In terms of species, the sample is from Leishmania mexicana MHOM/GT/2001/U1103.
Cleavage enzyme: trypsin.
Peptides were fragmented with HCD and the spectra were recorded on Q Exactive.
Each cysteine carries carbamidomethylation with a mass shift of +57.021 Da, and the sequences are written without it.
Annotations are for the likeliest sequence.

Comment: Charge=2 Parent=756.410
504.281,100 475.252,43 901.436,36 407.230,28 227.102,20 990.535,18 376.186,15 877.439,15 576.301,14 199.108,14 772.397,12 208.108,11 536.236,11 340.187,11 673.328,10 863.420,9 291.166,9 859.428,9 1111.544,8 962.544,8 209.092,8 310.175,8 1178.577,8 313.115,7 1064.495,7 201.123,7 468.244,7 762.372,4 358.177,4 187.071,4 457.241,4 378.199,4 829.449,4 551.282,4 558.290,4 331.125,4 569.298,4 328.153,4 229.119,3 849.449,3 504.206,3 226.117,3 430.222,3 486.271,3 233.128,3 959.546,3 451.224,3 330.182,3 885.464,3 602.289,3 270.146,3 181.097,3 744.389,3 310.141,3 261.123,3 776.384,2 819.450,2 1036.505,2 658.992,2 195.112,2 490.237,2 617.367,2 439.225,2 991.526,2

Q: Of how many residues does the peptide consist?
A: It contains 13 residues.

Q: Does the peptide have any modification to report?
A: No, none.

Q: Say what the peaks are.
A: 208.108 = b2-H2O, 209.092 = b2-NH3, 226.117 = b2, 310.141 = b3-NH3, 310.175 = y2, 340.187 = internal PEL, 358.177 = internal PPY, 407.230 = y3, 468.244 = internal PELQ, 486.271 = y4-H2O, 504.281 = y4, 536.236 = b5-NH3, 617.367 = y5, 776.384 = b7-H2O, 829.449 = y7-NH3, 877.439 = b8-H2O, 959.546 = y8, 990.535 = b9-H2O, 991.526 = b9-NH3

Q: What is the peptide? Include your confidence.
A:
  QPTPELQTLPPYK | near certain

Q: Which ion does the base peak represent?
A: m/z 504.281, ion y4, the last 4 residues (PPYK), charge 1+.

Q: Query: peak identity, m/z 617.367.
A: The peak at m/z 617.367 is the ion y5, which here means the last 5 residues (LPPYK), charge 1+.

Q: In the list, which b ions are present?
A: b2.